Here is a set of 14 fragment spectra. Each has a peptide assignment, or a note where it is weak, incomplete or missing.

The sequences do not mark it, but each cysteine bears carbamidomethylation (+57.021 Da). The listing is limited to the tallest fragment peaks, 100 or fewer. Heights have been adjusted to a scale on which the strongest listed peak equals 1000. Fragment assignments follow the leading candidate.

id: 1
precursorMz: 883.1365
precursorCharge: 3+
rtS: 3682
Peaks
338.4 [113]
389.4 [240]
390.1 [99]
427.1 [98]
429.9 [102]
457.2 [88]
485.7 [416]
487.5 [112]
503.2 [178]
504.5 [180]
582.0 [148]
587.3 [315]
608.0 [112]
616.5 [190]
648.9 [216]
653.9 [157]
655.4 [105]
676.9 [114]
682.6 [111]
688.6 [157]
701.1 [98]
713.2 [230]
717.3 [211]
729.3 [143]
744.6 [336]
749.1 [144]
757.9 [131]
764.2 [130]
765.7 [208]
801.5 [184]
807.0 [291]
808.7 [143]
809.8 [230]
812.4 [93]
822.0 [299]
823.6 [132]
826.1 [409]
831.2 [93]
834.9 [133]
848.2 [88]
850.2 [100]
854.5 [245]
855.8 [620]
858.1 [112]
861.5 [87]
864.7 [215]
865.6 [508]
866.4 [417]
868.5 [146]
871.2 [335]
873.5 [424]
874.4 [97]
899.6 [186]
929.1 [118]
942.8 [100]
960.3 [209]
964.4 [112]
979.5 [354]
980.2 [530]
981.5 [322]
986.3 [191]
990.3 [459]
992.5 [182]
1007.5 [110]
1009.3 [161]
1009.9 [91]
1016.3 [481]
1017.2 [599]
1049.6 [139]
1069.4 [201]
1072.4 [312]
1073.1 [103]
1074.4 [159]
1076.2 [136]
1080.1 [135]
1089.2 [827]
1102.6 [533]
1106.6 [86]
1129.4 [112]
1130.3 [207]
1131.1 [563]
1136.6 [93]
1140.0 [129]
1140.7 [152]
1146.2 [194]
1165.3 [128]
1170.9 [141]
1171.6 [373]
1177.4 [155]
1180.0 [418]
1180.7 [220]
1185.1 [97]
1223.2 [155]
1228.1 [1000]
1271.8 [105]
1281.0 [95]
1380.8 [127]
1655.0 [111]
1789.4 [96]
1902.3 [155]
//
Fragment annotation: no assignments
Proposed peptide: unknown

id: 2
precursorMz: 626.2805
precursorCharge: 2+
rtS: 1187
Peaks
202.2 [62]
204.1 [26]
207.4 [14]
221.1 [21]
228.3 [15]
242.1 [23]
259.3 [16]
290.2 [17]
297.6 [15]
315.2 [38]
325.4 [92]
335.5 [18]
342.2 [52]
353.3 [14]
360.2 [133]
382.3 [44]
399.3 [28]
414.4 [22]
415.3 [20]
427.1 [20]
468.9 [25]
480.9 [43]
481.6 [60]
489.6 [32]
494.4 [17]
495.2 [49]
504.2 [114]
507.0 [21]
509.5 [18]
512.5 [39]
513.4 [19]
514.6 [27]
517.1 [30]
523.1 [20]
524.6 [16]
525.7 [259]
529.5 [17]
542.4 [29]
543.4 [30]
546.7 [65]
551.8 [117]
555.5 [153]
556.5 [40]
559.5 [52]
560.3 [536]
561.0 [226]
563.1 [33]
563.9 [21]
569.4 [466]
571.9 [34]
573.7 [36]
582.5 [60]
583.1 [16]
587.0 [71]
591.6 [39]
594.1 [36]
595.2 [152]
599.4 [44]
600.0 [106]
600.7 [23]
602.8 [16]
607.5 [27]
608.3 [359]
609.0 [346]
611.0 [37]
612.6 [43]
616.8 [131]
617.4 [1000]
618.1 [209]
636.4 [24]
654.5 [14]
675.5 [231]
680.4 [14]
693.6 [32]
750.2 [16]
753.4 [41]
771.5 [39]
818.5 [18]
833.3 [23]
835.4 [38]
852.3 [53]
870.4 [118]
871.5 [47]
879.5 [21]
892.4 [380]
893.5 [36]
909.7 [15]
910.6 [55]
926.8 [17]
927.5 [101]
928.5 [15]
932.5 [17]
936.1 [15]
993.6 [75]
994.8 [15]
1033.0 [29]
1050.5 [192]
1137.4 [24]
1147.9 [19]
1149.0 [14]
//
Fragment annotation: no assignments
Proposed peptide: none found

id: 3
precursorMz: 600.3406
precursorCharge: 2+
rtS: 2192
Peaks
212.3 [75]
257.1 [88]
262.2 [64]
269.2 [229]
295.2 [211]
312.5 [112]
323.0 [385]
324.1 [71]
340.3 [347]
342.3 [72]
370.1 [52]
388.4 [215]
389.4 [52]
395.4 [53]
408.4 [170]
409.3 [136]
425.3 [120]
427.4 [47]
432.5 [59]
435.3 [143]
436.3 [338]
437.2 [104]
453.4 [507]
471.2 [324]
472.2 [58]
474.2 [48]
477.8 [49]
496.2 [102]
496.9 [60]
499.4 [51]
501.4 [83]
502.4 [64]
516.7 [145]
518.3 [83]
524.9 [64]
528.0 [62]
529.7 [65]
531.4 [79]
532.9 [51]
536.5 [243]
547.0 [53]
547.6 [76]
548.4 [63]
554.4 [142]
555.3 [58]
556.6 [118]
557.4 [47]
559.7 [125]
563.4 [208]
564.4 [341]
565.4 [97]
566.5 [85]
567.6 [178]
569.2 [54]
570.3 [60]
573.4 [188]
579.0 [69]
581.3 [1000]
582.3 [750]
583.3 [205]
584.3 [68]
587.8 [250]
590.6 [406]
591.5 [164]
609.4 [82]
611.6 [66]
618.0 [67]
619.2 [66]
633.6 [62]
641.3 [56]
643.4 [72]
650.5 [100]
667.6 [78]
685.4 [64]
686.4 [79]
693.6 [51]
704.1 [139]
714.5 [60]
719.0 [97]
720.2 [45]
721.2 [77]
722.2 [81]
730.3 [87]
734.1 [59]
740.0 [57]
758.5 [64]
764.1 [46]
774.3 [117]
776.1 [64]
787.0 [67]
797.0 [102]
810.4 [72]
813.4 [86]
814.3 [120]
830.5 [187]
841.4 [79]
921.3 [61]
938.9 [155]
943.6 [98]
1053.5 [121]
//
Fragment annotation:
mz,ion
573.4,y7+
686.4,y8+
830.5,y10+
943.6,y11+
536.5,y13++
257.1,b4+
427.4,b6+
1053.5,b14+
813.4,y10-NH3+
496.2,b7-H2O+
609.4,b8-H2O+
Proposed peptide: AGGALGSLGGVVGGK
ID confidence: fairly confident, 90%

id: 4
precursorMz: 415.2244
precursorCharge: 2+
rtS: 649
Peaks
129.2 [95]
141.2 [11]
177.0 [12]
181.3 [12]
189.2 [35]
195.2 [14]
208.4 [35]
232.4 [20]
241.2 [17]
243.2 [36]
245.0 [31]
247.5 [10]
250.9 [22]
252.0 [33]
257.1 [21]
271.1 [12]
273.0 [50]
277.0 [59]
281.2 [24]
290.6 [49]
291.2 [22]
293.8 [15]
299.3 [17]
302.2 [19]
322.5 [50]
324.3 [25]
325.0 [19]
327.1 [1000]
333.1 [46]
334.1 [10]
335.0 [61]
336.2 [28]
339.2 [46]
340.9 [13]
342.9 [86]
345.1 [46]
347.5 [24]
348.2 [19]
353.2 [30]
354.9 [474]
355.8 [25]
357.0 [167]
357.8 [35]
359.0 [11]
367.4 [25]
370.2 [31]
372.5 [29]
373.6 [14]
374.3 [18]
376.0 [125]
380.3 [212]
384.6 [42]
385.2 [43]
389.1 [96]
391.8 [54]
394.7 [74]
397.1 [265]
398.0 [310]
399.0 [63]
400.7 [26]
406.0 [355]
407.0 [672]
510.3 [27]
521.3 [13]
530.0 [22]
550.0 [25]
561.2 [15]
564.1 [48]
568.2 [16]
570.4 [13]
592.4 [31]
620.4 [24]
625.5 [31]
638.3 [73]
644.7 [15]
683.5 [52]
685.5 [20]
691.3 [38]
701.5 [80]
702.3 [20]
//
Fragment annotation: no assignments
Proposed peptide: unassigned

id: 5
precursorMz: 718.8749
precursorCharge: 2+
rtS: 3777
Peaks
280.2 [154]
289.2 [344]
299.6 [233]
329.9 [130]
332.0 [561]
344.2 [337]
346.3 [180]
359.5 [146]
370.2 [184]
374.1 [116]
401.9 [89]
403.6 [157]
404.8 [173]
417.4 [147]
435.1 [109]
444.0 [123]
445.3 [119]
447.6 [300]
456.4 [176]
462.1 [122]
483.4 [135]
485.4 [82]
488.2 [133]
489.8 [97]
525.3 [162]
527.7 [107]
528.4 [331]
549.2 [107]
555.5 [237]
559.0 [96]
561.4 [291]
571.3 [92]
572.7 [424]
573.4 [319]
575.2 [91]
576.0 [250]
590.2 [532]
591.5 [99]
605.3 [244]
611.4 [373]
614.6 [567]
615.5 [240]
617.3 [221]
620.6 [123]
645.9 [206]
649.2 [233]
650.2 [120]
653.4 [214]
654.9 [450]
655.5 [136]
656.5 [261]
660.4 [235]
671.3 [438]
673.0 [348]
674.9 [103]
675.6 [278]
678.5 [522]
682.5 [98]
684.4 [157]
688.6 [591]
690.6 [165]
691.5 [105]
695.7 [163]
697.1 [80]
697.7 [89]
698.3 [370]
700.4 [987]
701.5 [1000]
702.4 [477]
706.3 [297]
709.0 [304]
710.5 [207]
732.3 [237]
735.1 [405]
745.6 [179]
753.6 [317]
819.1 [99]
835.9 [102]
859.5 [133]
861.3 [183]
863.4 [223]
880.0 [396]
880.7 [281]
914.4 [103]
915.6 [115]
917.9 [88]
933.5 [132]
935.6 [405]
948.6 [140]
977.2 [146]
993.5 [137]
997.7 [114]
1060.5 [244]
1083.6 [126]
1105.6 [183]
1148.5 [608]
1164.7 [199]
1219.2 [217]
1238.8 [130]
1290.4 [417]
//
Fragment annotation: no assignments
Proposed peptide: none found

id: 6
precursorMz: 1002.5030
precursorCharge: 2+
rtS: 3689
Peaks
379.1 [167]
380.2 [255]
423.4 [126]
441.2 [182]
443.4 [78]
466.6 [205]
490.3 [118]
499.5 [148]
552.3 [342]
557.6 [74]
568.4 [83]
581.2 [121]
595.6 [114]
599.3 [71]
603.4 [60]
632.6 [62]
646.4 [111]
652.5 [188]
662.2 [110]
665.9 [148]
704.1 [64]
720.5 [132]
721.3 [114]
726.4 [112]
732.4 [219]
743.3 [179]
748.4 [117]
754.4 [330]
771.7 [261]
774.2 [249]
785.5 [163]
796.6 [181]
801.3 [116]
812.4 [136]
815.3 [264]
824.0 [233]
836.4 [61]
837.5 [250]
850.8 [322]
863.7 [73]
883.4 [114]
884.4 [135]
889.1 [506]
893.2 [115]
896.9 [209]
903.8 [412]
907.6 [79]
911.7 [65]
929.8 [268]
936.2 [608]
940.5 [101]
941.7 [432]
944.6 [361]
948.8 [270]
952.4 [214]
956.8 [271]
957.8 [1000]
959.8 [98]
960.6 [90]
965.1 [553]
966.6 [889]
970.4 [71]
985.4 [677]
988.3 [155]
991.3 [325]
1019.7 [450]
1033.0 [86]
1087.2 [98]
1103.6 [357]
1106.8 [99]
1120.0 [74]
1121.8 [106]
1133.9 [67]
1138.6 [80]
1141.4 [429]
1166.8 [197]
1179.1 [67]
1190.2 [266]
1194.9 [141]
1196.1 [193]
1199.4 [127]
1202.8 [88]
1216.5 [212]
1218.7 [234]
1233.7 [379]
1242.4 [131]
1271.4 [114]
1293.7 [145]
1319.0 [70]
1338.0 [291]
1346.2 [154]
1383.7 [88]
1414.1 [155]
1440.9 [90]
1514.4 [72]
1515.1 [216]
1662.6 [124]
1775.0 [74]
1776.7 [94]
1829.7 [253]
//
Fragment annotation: no assignments
Proposed peptide: no peptide assigned

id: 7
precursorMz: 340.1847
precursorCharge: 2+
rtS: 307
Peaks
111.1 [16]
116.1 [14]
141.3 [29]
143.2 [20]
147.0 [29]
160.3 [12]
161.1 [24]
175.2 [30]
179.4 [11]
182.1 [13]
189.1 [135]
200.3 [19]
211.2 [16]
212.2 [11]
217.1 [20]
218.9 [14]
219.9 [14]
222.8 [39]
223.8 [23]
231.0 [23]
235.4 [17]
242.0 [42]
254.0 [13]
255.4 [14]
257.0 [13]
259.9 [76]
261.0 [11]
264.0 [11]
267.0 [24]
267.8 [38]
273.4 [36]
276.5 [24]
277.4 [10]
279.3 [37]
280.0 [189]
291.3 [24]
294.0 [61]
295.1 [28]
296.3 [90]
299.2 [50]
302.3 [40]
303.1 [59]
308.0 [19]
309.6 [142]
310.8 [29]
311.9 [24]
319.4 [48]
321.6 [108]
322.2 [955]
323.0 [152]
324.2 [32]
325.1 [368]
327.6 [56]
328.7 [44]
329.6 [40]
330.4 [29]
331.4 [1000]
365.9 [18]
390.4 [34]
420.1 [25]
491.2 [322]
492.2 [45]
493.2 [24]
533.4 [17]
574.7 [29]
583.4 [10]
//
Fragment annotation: no assignments
Proposed peptide: no peptide assigned

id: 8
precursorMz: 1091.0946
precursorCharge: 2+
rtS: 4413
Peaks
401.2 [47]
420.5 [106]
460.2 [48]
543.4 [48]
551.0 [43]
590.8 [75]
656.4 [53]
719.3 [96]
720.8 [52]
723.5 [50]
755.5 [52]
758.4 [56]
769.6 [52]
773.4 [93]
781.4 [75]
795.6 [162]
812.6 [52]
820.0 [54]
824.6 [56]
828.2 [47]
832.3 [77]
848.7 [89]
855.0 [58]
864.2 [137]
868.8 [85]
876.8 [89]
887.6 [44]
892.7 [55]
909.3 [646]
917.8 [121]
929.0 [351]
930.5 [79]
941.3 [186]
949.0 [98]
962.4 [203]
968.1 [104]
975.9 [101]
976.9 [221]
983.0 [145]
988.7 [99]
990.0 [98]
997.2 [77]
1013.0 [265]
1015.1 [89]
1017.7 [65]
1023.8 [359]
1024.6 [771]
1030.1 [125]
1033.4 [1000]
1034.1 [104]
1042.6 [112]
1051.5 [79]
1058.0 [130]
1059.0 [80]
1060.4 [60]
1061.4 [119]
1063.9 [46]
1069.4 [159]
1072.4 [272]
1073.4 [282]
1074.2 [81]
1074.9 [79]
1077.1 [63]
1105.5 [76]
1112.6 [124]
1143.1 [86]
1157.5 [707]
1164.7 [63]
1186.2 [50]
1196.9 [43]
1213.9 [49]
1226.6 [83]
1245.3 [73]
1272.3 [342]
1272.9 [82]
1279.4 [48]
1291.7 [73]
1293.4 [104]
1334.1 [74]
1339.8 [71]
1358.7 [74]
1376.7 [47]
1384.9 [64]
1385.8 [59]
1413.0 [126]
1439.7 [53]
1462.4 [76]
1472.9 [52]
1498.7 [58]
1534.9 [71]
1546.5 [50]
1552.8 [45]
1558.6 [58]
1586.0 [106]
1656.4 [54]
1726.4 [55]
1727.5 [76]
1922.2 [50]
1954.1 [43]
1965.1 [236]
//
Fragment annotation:
mz,ion
1060.4,y10+
1157.5,y11+
1272.3,y12+
1498.7,y14+
1586.0,y15+
909.3,b9+
1024.6,b10+
1965.1,b19+
773.4,y7-H2O+
Proposed peptide: ALNLLASILDPGDPSFNIITP
ID confidence: fairly confident, 90%

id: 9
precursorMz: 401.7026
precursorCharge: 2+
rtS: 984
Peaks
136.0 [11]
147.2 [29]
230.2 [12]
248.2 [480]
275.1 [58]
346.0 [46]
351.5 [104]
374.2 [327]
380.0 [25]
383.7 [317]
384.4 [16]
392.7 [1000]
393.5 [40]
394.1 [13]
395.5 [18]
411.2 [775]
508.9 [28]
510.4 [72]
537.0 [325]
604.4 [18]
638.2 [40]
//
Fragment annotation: no assignments
Proposed peptide: no peptide assigned

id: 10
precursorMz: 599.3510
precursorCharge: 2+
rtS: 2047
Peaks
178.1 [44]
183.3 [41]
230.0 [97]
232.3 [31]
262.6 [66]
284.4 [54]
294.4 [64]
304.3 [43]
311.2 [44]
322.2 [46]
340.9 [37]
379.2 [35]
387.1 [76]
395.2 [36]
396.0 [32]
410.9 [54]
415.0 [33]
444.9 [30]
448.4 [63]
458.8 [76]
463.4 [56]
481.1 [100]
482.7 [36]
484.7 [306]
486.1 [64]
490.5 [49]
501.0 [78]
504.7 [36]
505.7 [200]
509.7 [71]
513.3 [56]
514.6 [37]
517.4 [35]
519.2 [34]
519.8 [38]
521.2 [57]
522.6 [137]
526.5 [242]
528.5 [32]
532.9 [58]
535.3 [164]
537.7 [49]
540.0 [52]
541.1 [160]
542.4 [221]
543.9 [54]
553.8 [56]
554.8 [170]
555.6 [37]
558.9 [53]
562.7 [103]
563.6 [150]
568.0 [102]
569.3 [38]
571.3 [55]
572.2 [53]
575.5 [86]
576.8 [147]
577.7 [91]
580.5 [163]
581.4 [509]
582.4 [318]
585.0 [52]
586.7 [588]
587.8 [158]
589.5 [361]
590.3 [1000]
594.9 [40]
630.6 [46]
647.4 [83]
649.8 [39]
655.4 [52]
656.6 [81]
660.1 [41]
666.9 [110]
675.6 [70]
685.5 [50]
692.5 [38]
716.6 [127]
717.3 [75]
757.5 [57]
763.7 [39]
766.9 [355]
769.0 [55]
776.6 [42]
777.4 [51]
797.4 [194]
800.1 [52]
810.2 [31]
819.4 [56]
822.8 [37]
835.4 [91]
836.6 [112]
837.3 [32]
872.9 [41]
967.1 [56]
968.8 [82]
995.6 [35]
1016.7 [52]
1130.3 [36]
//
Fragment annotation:
mz,ion
656.6,y6+
968.8,y9+
484.7,y9++
535.3,y10++
230.0,b3+
542.4,b6+
655.4,b7+
526.5,y10-H2O++ or y5-NH3+
590.3,precursor-H2O++
Proposed peptide: GATPSQIGVVLR
ID confidence: doubtful, 25%
Alternatives: another sequence or form - leaning, 75%

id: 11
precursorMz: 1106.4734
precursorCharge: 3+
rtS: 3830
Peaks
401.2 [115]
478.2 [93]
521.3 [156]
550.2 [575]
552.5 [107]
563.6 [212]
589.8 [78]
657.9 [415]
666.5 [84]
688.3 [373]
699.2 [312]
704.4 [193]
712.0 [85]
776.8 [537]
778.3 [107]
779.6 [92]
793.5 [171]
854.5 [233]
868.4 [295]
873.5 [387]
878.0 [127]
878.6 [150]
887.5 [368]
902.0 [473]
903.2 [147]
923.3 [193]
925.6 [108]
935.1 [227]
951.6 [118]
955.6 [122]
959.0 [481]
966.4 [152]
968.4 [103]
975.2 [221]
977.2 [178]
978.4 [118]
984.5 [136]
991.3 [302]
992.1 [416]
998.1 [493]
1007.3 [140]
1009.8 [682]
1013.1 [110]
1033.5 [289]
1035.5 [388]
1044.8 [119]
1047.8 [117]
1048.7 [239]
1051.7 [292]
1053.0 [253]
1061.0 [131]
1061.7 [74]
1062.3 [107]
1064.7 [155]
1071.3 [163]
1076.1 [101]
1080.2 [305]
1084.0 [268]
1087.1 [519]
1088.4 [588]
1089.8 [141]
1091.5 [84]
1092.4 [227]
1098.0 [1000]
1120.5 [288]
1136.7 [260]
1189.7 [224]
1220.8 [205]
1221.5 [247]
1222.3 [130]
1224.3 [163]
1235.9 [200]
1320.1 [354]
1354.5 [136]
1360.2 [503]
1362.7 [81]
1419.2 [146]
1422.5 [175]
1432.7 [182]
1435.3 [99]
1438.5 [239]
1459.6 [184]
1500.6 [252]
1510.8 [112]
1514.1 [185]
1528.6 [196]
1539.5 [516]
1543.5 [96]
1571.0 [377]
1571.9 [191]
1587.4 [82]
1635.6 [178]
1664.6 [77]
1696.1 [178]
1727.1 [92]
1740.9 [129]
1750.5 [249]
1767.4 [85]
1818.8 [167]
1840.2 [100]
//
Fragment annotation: no assignments
Proposed peptide: none found

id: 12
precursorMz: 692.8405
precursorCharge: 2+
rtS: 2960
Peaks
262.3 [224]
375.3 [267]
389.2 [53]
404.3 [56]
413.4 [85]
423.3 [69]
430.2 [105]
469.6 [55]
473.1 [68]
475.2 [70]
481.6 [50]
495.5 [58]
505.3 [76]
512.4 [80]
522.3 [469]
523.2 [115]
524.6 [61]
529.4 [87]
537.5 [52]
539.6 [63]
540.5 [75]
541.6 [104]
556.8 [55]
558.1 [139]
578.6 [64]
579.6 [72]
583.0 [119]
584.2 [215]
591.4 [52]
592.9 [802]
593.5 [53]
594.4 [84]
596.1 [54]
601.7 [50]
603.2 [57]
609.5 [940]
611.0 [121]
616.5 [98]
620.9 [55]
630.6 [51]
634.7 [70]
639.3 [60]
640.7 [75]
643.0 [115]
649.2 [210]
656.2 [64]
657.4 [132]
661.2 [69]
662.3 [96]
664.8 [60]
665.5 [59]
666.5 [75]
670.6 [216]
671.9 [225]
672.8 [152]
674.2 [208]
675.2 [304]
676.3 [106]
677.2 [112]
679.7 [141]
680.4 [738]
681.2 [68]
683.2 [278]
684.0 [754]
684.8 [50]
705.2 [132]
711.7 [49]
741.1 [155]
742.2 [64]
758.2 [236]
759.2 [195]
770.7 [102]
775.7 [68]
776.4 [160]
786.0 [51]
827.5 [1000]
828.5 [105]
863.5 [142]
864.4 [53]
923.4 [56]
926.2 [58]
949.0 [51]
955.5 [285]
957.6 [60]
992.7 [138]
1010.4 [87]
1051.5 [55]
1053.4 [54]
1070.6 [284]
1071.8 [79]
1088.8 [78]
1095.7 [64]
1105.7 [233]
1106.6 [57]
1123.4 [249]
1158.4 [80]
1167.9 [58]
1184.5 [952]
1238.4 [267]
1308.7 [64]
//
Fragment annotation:
mz,ion
776.4,y7+
262.3,b2+
609.5,b5+
1105.7,y10-H2O+
591.4,b5-H2O+
375.3,y3+ or b3+
1010.4,y9+ or b9+
684.0,precursor-H2O++
Proposed peptide: FNIAYDSAQDLK
ID confidence: doubtful, 25%
Alternatives: another sequence or form - leaning, 75%

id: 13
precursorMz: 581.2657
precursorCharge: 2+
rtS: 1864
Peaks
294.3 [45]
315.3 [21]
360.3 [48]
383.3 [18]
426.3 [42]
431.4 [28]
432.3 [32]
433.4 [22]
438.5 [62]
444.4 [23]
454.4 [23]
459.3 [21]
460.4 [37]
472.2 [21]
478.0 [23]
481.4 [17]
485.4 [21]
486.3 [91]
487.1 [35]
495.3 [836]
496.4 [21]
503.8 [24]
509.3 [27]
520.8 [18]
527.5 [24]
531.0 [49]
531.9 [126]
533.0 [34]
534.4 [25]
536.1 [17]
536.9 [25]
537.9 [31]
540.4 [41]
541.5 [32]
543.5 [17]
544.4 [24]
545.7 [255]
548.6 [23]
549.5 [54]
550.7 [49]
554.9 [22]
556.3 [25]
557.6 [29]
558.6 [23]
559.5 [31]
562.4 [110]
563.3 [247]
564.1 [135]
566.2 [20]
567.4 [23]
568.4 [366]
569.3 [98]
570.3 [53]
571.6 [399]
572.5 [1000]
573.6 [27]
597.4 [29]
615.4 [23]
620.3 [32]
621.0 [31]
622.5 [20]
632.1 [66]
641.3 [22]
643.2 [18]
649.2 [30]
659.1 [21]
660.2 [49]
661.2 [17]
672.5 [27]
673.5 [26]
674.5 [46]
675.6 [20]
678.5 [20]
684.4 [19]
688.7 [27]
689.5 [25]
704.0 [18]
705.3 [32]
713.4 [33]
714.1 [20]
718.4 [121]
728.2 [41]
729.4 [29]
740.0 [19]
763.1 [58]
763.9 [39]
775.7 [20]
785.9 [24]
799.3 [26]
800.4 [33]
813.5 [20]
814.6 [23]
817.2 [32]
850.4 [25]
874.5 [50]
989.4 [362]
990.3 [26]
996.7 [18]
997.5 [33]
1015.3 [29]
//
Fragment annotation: no assignments
Proposed peptide: no reliable match

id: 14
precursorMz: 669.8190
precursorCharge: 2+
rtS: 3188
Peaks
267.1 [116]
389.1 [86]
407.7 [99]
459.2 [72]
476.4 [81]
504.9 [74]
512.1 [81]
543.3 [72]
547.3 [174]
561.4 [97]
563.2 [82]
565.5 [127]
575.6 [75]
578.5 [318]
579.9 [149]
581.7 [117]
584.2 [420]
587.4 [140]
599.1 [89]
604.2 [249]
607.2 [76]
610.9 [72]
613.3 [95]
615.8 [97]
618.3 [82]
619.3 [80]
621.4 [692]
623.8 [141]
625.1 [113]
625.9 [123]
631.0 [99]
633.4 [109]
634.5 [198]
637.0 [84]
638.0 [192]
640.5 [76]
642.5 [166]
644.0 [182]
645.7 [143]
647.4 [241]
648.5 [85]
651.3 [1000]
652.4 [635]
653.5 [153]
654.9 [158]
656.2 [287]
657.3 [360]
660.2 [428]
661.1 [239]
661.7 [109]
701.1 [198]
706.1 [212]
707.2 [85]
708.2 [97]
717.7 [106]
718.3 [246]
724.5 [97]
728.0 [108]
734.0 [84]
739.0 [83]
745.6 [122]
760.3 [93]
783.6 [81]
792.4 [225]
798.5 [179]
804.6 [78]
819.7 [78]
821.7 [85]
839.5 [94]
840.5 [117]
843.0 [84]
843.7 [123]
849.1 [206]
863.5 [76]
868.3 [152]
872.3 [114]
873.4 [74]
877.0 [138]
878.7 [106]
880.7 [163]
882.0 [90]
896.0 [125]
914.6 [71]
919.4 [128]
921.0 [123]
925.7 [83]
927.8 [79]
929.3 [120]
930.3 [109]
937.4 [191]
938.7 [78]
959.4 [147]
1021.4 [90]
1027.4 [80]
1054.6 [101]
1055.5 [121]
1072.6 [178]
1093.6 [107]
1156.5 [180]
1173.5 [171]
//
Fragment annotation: no assignments
Proposed peptide: no confident match

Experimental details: The specimen is from Verticillium longisporum. The study compares the secreted proteins (exoproteome) of the vascular plant pathogen Verticillium longisporum grown in different media, including non-plant media, pectin-rich simulated xylem medium and xylem sap extracted from Brassica napus. Pre-grown mycelium was shifted into each medium for four days, and supernatant proteins were analysed by gel-based label-free LC-MS/MS. The sample: strain: Vl43; material: culture supernatant (exoproteome); medium: simulated xylem medium; time: 4 days in test medium after 4 days pre-culture. Digestion protease: trypsin. Run on LTQ Orbitrap Velos, fragmented with CID. Fragment m/z values are accurate only to about 0.5.